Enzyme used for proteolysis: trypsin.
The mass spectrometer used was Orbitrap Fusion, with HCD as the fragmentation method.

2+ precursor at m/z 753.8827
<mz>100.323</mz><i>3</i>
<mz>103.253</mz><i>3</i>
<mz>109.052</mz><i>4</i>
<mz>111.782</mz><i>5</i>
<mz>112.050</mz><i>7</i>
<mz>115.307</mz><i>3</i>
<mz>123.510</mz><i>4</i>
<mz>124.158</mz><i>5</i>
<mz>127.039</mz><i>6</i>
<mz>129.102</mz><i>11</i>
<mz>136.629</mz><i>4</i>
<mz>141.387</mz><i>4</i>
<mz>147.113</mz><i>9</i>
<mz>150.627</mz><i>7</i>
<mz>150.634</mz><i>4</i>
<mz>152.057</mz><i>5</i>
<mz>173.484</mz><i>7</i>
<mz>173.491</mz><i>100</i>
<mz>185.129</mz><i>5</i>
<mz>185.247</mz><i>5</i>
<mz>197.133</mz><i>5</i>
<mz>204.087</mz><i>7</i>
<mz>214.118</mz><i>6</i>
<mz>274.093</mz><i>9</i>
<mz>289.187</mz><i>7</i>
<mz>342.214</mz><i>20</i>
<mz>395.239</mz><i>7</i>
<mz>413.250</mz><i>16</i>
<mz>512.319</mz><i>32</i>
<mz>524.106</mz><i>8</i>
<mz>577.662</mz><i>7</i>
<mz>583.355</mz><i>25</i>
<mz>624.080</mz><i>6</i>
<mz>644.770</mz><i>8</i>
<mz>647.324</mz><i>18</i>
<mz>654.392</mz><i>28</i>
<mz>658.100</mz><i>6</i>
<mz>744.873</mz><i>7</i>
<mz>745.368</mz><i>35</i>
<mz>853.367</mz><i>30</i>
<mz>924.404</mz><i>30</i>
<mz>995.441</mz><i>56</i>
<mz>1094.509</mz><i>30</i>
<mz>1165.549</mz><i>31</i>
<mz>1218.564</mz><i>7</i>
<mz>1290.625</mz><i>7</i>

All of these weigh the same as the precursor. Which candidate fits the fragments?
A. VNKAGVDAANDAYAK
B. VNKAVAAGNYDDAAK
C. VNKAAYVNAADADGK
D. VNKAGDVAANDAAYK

Candidate B, VNKAVAAGNYDDAAK.

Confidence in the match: confident, 99%
Fragment annotation:
- 129.102: y1-H2O
- 147.113: y1
- 214.118: b2
- 289.187: y3
- 342.214: b3
- 395.239: b4-H2O
- 413.250: b4
- 512.319: b5
- 583.355: b6
- 647.324: y13++
- 654.392: b7
- 744.873: precursor-H2O++
- 745.368: precursor-NH3++
- 853.367: y8
- 924.404: y9
- 995.441: y10
- 1094.509: y11
- 1165.549: y12
- 1218.564: b12